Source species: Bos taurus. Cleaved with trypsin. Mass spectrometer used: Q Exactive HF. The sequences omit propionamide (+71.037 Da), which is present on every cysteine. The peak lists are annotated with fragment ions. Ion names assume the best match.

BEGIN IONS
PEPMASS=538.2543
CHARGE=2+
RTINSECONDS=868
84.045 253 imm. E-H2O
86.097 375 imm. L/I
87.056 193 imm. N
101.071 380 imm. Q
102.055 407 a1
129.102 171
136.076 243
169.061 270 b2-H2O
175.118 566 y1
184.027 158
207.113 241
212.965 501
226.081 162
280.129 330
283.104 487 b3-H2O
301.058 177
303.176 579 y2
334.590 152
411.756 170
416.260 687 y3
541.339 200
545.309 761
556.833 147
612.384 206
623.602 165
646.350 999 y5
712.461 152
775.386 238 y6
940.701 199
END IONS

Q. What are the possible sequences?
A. EGNETEIQR
Match confidence: 0.99
Lower-ranked matches: none found

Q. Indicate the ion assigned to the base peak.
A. The peak at m/z 646.350 is the ion y5, which here means the last 5 residues (TEIQR), charge 1+.